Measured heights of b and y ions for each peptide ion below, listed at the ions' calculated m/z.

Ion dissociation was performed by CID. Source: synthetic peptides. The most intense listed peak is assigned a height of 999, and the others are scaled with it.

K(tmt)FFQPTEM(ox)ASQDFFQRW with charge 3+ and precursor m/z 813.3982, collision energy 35
361.198 = 257 "y2"; 489.257 = 314 "y3"; 505.334 = 114 "b2"; 513.743 = 29 "y7^2"; 554.305 = 114 "b7^2"; 557.259 = 29 "y8^2"; 592.778 = 257 "y9^2"; 627.823 = 200 "b8^2"; 636.325 = 514 "y4"; 652.402 = 171 "b3"
663.342 = 485 "b9^2"; 666.296 = 143 "y10^2"; 706.858 = 314 "b10^2"; 730.817 = 314 "y11^2"; 770.887 = 457 "b11^2"; 780.461 = 999 "b4"; 781.341 = 685 "y12^2"; 783.394 = 400 "y5"; 828.400 = 285 "b12^2"; 829.867 = 428 "y13^2"
877.513 = 57 "b5"; 893.896 = 114 "y14^2"; 898.421 = 257 "y6"; 901.935 = 828 "b13^2"; 967.431 = 114 "y15^2"; 975.469 = 828 "b14^2"; 978.561 = 114 "b6"; 1026.479 = 171 "y7"; 1039.498 = 970 "b15^2"; 1040.965 = 285 "y16^2"
1107.604 = 86 "b7"; 1113.511 = 228 "y8"; 1117.549 = 685 "b16^2"; 1184.548 = 171 "y9"; 1331.584 = 57 "y10"; 1658.727 = 29 "y13"

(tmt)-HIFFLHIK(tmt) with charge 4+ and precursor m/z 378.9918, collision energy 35
184.118 = 50 "b1^2"; 240.660 = 50 "b2^2"; 245.184 = 120 "y2^2"; 313.713 = 230 "y3^2"; 314.194 = 280 "b3^2"; 342.203 = 370 "b6^3"; 345.218 = 80 "y6^3"; 367.229 = 589 "b1"; 370.255 = 130 "y4^2"; 387.729 = 160 "b4^2"
443.789 = 410 "y5^2"; 444.271 = 390 "b5^2"; 480.313 = 180 "b2"; 489.360 = 320 "y2"; 512.800 = 280 "b6^2"; 517.323 = 999 "y6^2"; 573.865 = 80 "y7^2"; 626.419 = 40 "y3"; 627.382 = 80 "b3"; 774.450 = 50 "b4"
887.534 = 80 "b5"

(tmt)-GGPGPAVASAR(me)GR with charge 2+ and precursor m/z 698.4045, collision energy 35
232.140 = 30 "y2"; 287.192 = 40 "b1"; 316.185 = 20 "y6^2"; 344.213 = 80 "b2"; 402.257 = 10 "y3"; 441.266 = 30 "b3"; 449.764 = 20 "y9^2"; 473.294 = 40 "y4"; 478.275 = 20 "y10^2"; 498.287 = 70 "b4"
526.802 = 80 "y11^2"; 555.312 = 70 "y12^2"; 560.326 = 40 "y5"; 582.838 = 60 "b11^2"; 595.340 = 50 "b5"; 611.349 = 140 "b12^2"; 631.363 = 100 "y6"; 666.377 = 999 "b6"; 730.432 = 30 "y7"; 765.446 = 70 "b7"
836.483 = 50 "b8"; 898.522 = 30 "y9"; 923.515 = 40 "b9"; 955.543 = 10 "y10"; 994.552 = 40 "b10"; 1052.596 = 40 "y11"; 1109.617 = 20 "y12"; 1164.669 = 40 "b11"; 1221.690 = 40 "b12"

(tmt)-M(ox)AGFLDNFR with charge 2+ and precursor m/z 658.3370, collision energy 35
322.187 = 20 "y2"; 377.206 = 50 "b1"; 436.230 = 999 "y3"; 448.243 = 40 "b2"; 505.264 = 100 "b3"; 551.257 = 30 "y4"; 652.333 = 10 "b4"; 664.341 = 10 "y5"; 765.417 = 80 "b5"; 811.410 = 30 "y6"
868.431 = 120 "y7"; 880.444 = 599 "b6"; 939.468 = 180 "y8"; 994.487 = 40 "b7"; 1141.555 = 50 "b8"

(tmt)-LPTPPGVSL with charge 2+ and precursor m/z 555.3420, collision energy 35
219.134 = 380 "y2"; 343.254 = 50 "b1"; 472.277 = 30 "y5"; 569.329 = 450 "y6"; 767.430 = 30 "y8"; 792.482 = 70 "b6"; 891.550 = 999 "b7"; 978.582 = 10 "b8"

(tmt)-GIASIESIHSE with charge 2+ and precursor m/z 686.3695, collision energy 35
235.092 = 30 "y2"; 372.151 = 260 "y3"; 400.276 = 50 "b2"; 451.217 = 20 "y8^2"; 471.313 = 40 "b3"; 485.235 = 30 "y4"; 486.735 = 30 "y9^2"; 543.277 = 30 "y10^2"; 558.345 = 90 "b4"; 569.327 = 999 "b9^2"
572.267 = 150 "y5"; 612.843 = 829 "b10^2"; 671.429 = 250 "b5"; 701.310 = 20 "y6"; 800.472 = 220 "b6"; 814.394 = 20 "y7"; 887.504 = 260 "b7"; 901.426 = 30 "y8"; 972.463 = 70 "y9"; 1000.588 = 649 "b8"
1137.646 = 20 "b9"

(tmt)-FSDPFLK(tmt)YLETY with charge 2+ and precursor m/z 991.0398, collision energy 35
377.239 = 60 "b1"; 464.271 = 50 "b2"; 579.298 = 999 "b3"; 579.834 = 170 "y7^2"; 647.384 = 110 "b7^2"; 728.916 = 200 "b8^2"; 785.458 = 270 "b9^2"; 823.419 = 30 "b5"; 849.979 = 679 "b10^2"; 900.503 = 290 "b11^2"
936.503 = 80 "b6"; 1045.577 = 80 "y6"; 1158.661 = 40 "y7"; 1293.761 = 20 "b7"; 1305.729 = 10 "y8"; 1402.782 = 909 "y9"; 1517.809 = 40 "y10"; 1604.841 = 50 "y11"

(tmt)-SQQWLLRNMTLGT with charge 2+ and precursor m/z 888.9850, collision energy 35
290.171 = 76 "y3"; 317.202 = 38 "b1"; 445.261 = 89 "b2"; 571.338 = 152 "b7^2"; 573.319 = 202 "b3"; 602.829 = 38 "y10^2"; 628.359 = 215 "b8^2"; 636.302 = 25 "y6"; 666.858 = 126 "y11^2"; 693.879 = 329 "b9^2"
730.888 = 417 "y12^2"; 744.403 = 911 "b10^2"; 759.399 = 379 "b4"; 792.403 = 443 "y7"; 800.945 = 519 "b11^2"; 829.456 = 999 "b12^2"; 872.483 = 379 "b5"; 905.487 = 114 "y8"; 985.567 = 253 "b6"; 1018.571 = 139 "y9"
1141.668 = 63 "b7"; 1204.651 = 164 "y10"; 1255.711 = 38 "b8"; 1332.709 = 89 "y11"; 1386.751 = 38 "b9"; 1460.768 = 76 "y12"; 1487.799 = 38 "b10"; 1600.883 = 25 "b11"

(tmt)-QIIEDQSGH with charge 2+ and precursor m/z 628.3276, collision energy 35
213.098 = 50 "y2"; 300.130 = 40 "y3"; 358.229 = 50 "b1"; 393.175 = 30 "y7^2"; 428.189 = 60 "y4"; 449.717 = 20 "y8^2"; 471.313 = 110 "b2"; 543.216 = 130 "y5"; 584.397 = 999 "b3"; 672.258 = 40 "y6"
713.440 = 170 "b4"; 785.342 = 60 "y7"; 828.466 = 370 "b5"; 898.427 = 50 "y8"; 956.525 = 160 "b6"; 1043.557 = 130 "b7"; 1100.578 = 350 "b8"

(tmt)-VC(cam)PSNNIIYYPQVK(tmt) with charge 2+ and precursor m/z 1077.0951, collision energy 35
329.239 = 51 "b1"; 376.276 = 256 "y1"; 475.344 = 102 "y2"; 489.269 = 179 "b2"; 570.337 = 102 "y7^2"; 586.322 = 102 "b3"; 673.354 = 51 "b4"; 700.456 = 538 "y4"; 740.922 = 26 "y10^2"; 784.438 = 77 "y11^2"
787.397 = 77 "b5"; 832.964 = 179 "y12^2"; 863.519 = 384 "y5"; 901.440 = 230 "b6"; 912.979 = 179 "y13^2"; 1014.524 = 999 "b7"; 1026.582 = 768 "y6"; 1127.608 = 205 "b8"; 1139.666 = 179 "y7"; 1252.750 = 51 "y8"
1290.671 = 179 "b9"; 1366.793 = 26 "y9"; 1453.735 = 538 "b10"; 1480.836 = 102 "y10"; 1567.868 = 51 "y11"; 1664.921 = 256 "y12"; 1678.846 = 77 "b12"; 1777.914 = 102 "b13"; 1824.952 = 102 "y13"

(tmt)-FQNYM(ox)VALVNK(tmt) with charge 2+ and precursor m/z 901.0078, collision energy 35
376.276 = 380 "y1"; 377.239 = 300 "b1"; 490.319 = 999 "y2"; 505.297 = 290 "b2"; 589.387 = 729 "y3"; 591.841 = 100 "y8^2"; 619.340 = 320 "b3"; 702.471 = 529 "y4"; 712.892 = 10 "y10^2"; 773.508 = 699 "y5"
782.403 = 519 "b4"; 872.577 = 420 "y6"; 929.439 = 200 "b5"; 1019.612 = 200 "y7"; 1028.507 = 280 "b6"; 1099.544 = 330 "b7"; 1182.675 = 160 "y8"; 1212.628 = 410 "b8"; 1296.718 = 200 "y9"; 1311.697 = 599 "b9"
1424.777 = 230 "y10"; 1425.740 = 350 "b10"

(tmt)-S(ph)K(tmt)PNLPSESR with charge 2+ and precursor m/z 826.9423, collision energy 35
262.151 = 190 "y2"; 391.194 = 60 "y3"; 397.169 = 220 "b1"; 401.706 = 40 "y7^2"; 478.226 = 60 "y4"; 539.807 = 30 "b5^2"; 575.278 = 579 "y5"; 588.333 = 80 "b6^2"; 628.862 = 460 "y9^2"; 631.849 = 20 "b7^2"
688.362 = 190 "y6"; 696.370 = 40 "b8^2"; 739.886 = 190 "b9^2"; 754.426 = 150 "b2"; 802.405 = 200 "y7"; 851.479 = 20 "b3"; 899.458 = 999 "y8"; 965.522 = 50 "b4"; 1078.606 = 280 "b5"; 1256.716 = 390 "y9"
1391.734 = 190 "b8"

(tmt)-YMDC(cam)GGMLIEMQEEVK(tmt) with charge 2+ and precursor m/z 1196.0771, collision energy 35
376.276 = 289 "y1"; 393.234 = 158 "b1"; 475.344 = 263 "y2"; 524.274 = 131 "b2"; 604.387 = 263 "y3"; 639.301 = 999 "b3"; 733.429 = 184 "y4"; 739.893 = 26 "y10^2"; 799.332 = 131 "b4"; 856.353 = 131 "b5"
861.488 = 158 "y5"; 876.930 = 53 "y13^2"; 913.375 = 263 "b6"; 992.528 = 683 "y6"; 999.964 = 53 "y15^2"; 1044.415 = 605 "b7"; 1121.571 = 736 "y7"; 1157.499 = 710 "b8"; 1234.655 = 342 "y8"; 1270.583 = 605 "b9"
1347.739 = 289 "y9"; 1399.626 = 447 "b10"; 1478.780 = 105 "y10"; 1530.666 = 184 "b11"; 1535.801 = 79 "y11"; 1592.823 = 158 "y12"; 1658.725 = 131 "b12"; 1752.853 = 605 "y13"; 1787.767 = 105 "b13"; 1867.880 = 105 "y14"
1916.810 = 158 "b14"; 1998.921 = 105 "y15"

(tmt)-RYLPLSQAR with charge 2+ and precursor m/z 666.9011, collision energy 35
231.127 = 13 "y4^2"; 246.156 = 38 "y2"; 287.669 = 25 "y5^2"; 374.215 = 38 "y3"; 380.239 = 25 "b4^2"; 386.271 = 291 "b1"; 392.737 = 13 "y7^2"; 436.781 = 63 "b5^2"; 461.247 = 63 "y4"; 480.297 = 76 "b6^2"
544.327 = 354 "b7^2"; 549.335 = 152 "b2"; 574.331 = 51 "y5"; 579.845 = 632 "b8^2"; 671.383 = 202 "y6"; 759.471 = 25 "b4"; 784.468 = 303 "y7"; 872.556 = 126 "b5"; 947.531 = 999 "y8"; 959.588 = 89 "b6"
1087.646 = 164 "b7"; 1158.683 = 721 "b8"